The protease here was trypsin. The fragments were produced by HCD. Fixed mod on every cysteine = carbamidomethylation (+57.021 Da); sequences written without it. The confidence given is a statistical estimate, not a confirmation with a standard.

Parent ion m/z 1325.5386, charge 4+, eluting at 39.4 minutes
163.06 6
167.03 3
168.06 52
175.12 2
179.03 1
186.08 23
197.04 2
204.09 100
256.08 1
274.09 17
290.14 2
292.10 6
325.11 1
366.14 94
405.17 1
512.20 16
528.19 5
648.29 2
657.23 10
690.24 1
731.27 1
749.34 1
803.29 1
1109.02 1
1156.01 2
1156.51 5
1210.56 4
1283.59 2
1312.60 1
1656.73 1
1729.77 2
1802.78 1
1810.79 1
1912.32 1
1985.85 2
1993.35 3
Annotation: 175.12 y1 +R | 290.14 y2 +D | 405.17 y3 +D | 648.29 y6 +GSV | 749.34 y7 +T | 168.06 HexNAc-2H2O oxonium | 186.08 HexNAc-H2O oxonium | 204.09 HexNAc oxonium | 274.09 NeuAc-H2O oxonium | 292.10 NeuAc oxonium | 366.14 HexHexNAc oxonium | 512.20 HexHexNAcFuc oxonium | 528.19 Hex2HexNAc oxonium | 657.23 HexHexNAcNeuAc oxonium | 1109.02 Y0^2 | 1210.56 Y1^2 | 1283.59 Y1+Fuc^2
Proposed sequence: SLGSGGSVSQLFSN(+3081.09)FTGSVDDR isolated at M+1, fairly confident, 90%
Modified residues: an N-glycan of composition HexNAc6Hex7Fuc1NeuAc2 on N14
Calculated mass: 5297.1293 Da
Intensity explained: 90%
Bond coverage: 5 of 21
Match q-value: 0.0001
Order taken from the database: S1-F15, G17-V19